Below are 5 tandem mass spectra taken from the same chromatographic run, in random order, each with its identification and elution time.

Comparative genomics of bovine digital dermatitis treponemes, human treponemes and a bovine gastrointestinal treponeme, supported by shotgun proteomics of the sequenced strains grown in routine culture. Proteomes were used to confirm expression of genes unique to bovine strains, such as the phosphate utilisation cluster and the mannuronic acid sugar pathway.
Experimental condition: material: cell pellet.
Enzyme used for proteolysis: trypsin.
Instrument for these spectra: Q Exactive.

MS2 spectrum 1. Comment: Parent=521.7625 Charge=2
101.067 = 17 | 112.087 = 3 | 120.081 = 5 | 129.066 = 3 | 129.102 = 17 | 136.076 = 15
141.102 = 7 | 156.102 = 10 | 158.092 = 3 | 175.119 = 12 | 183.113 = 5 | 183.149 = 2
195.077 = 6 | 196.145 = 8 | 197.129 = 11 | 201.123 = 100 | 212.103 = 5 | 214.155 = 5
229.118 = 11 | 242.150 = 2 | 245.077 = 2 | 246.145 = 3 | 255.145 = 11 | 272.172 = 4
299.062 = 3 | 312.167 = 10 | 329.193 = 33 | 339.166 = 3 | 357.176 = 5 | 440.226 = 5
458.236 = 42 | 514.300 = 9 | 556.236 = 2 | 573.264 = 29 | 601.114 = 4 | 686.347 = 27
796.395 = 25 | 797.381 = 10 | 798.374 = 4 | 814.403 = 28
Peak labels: 112.087 imm. R-NH3 | 158.092 y1-NH3 | 175.119 y1 | 201.123 a2 | 214.155 internal IQ-CO | 229.118 b2 | 242.150 internal IQ | 245.077 internal DE | 255.145 y2-NH3 | 272.172 y2 | 312.167 y3-NH3 | 329.193 y3 | 339.166 b3-H2O | 357.176 b3 | 440.226 y4-H2O | 458.236 y4 | 556.236 y5-NH3 | 573.264 y5 | 686.347 y6 | 796.395 y7-H2O | 797.381 y7-NH3 | 814.403 y7
Leading candidate: DIQIDEGPR (confidence 99%)
Elution time: 37.0 minutes

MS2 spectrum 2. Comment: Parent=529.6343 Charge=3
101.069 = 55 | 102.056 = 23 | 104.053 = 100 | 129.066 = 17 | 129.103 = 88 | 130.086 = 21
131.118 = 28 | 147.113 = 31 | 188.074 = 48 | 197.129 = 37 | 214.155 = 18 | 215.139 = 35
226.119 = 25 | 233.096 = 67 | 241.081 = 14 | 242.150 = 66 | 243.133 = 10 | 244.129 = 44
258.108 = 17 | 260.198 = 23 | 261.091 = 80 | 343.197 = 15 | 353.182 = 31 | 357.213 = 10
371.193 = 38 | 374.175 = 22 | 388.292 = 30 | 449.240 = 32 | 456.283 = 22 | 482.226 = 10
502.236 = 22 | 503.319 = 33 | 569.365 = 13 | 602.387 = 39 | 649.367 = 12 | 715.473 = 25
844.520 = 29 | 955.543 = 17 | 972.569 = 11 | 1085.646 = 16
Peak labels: 102.056 imm. E | 104.053 imm. M | 129.103 y1-H2O | 130.086 y1-NH3 | 147.113 y1 | 214.155 internal IQ-CO | 215.139 internal EI-CO | 233.096 a2 | 242.150 internal IQ | 243.133 internal EI | 244.129 internal DK | 258.108 internal QE | 260.198 y2 | 261.091 b2 | 343.197 internal VDK | 353.182 internal EIQ-H2O | 357.213 internal DKI | 371.193 internal EIQ | 374.175 b3 | 388.292 y3 | 456.283 internal LVDK | 502.236 b4 | 503.319 y4 | 602.387 y5 | 715.473 y6 | 844.520 y7 | 955.543 y8-NH3 | 972.569 y8 | 1085.646 y9
Leading candidate: MEIQLQELVDKIK (confidence 99%)
Elution time: 62.9 minutes

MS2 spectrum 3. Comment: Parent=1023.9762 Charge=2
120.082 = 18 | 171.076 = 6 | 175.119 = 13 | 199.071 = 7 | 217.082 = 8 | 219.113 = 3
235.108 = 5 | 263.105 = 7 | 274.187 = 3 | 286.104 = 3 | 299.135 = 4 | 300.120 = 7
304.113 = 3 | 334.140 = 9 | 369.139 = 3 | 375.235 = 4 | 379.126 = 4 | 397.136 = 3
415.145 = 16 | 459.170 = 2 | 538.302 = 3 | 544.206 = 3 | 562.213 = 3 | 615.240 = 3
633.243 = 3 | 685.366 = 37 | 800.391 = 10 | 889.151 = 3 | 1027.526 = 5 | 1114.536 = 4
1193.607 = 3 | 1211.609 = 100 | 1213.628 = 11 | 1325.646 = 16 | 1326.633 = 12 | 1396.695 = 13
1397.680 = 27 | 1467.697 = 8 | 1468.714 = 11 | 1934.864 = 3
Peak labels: 120.082 imm. F | 175.119 y1 | 199.071 b2-H2O | 217.082 b2 | 219.113 internal FA | 235.108 internal DF-CO | 263.105 internal DF | 274.187 y2 | 286.104 internal STD-H2O | 299.135 internal NPS | 300.120 b3-H2O | 304.113 internal STD | 334.140 internal DFA | 375.235 y3 | 415.145 b4-H2O | 538.302 y4 | 562.213 b5-H2O | 633.243 b6-H2O | 685.366 y5 | 800.391 y6 | 1027.526 y8 | 1114.536 y9 | 1193.607 y10-H2O | 1211.609 y10 | 1325.646 y11 | 1396.695 y12
Leading candidate: ESTDFAANPSNIDFYTVR (confidence 99%)
Elution time: 60.7 minutes

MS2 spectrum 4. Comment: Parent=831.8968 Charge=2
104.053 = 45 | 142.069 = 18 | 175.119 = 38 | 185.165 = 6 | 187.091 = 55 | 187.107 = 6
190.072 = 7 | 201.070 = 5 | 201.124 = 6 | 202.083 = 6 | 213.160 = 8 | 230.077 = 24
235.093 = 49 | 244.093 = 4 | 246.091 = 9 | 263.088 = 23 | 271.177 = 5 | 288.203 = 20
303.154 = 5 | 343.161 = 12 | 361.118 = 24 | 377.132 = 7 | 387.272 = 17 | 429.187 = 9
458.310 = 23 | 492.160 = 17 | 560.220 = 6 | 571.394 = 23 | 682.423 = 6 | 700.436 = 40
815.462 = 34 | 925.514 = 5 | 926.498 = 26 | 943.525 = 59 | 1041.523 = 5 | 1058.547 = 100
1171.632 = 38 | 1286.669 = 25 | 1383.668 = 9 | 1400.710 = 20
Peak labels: 104.053 imm. M | 175.119 y1 | 185.165 internal VI-CO | 202.083 internal ND-CO | 213.160 internal VI | 230.077 internal ND | 235.093 a2 | 244.093 internal DQ | 246.091 internal MN | 263.088 b2 | 271.177 y2-NH3 | 288.203 y2 | 343.161 internal NDL | 361.118 internal MND | 377.132 b3 | 387.272 y3 | 458.310 y4 | 492.160 b4 | 571.394 y5 | 682.423 y6-H2O | 700.436 y6 | 815.462 y7 | 925.514 y8-H2O | 926.498 y8-NH3 | 943.525 y8 | 1041.523 y9-NH3 | 1058.547 y9 | 1171.632 y10 | 1286.669 y11 | 1383.668 y12-NH3 | 1400.710 y12
Leading candidate: MMNDLDQDELAVIR (confidence 99%)
Elution time: 58.7 minutes

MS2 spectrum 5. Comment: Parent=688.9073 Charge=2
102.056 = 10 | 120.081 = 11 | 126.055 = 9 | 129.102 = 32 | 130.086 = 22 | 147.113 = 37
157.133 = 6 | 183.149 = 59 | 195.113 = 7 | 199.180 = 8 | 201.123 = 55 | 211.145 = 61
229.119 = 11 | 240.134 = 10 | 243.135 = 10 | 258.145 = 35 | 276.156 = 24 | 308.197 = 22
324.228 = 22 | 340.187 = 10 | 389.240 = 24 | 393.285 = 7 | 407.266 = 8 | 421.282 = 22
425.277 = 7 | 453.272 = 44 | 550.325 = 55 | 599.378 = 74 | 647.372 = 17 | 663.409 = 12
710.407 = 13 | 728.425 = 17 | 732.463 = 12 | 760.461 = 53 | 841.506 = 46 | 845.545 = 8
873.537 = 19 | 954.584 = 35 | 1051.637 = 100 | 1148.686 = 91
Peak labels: 102.056 imm. E | 129.102 y1-H2O | 130.086 y1-NH3 | 147.113 y1 | 183.149 internal LP-CO | 195.113 internal PP | 201.123 a2 | 211.145 internal LP | 229.119 b2 | 243.135 internal IE | 258.145 y2-H2O | 276.156 y2 | 308.197 internal LPP | 324.228 internal PLI | 340.187 internal IEP | 389.240 y3 | 421.282 internal LPPL | 453.272 internal PLIE | 550.325 internal PPLIE | 599.378 y5 | 663.409 internal PLIEPI | 710.407 y6-H2O | 728.425 y6 | 841.506 y7 | 954.584 y8 | 1051.637 y9 | 1148.686 y10
Leading candidate: DLPPLIEPIIEK (confidence 99%)
Elution time: 70.7 minutes